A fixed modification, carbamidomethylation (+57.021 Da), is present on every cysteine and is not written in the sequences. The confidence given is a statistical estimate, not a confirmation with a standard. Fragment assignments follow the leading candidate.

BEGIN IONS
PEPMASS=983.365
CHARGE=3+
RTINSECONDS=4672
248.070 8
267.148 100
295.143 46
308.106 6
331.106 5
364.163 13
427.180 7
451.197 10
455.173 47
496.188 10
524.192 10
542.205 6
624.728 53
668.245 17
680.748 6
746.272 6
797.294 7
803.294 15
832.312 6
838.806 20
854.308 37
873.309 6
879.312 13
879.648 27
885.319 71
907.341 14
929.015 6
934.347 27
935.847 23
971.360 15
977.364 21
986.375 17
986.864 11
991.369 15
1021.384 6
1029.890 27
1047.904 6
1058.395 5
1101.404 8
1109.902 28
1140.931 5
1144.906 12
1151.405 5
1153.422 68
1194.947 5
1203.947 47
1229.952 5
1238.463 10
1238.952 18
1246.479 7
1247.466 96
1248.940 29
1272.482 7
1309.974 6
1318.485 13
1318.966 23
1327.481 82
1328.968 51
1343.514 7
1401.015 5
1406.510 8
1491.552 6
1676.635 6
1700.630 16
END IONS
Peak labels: {"y3": 364.163, "y4": 524.192, "y6": 668.245, "y7": 797.294, "y8": 854.308, "y9": 991.369, "y9²⁺": 496.188, "y10": 1151.405, "y11²⁺": 624.728, "y13": 1491.552, "y13²⁺": 746.272, "y14²⁺": 803.294, "y15": 1676.635, "y15²⁺": 838.806, "y16²⁺": 907.341, "y17²⁺": 935.847, "y18²⁺": 986.375, "y19²⁺": 1029.890, "y20²⁺": 1109.902, "y21²⁺": 1153.422, "y22²⁺": 1203.947, "y23²⁺": 1247.466, "y24²⁺": 1327.481, "y24³⁺": 885.319, "y25²⁺": 1401.015, "y25³⁺": 934.347, "b2": 295.143, "b3": 455.173, "b4": 542.205, "b11": 1272.482, "b12": 1343.514, "b15": 1700.630, "b18²⁺": 1047.904, "b20²⁺": 1140.931, "y12-NH3²⁺": 680.748, "y19-NH3²⁺": 1021.384, "y20-NH3²⁺": 1101.404, "y21-NH3²⁺": 1144.906, "y22-H2O²⁺": 1194.947, "y23-H2O²⁺": 1238.463, "y23-NH3²⁺": 1238.952, "y24-H2O²⁺": 1318.485, "y24-NH3²⁺": 1318.966, "a2": 267.148, "a3": 427.180, "internal-CS": 248.070, "internal-FC": 308.106}
Possible peptides: {"FFCSTSCSTGHANNEPCHGEGSCGCK": 0.99}
Elemental formula: C115H170N38O44S5
Monoisotopic mass: 2947.0837 Da
Explained intensity: 82%
Cleavages seen: 21 of 25
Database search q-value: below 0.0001
Neutral mass: 2947.073 Da

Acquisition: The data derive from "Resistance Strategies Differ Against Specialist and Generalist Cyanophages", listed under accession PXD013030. Sample conditions: organism: Synechococcus; treatment: cyanophage infection. For digestion, trypsin was used. Spectra from Q Exactive, fragmentation method HCD.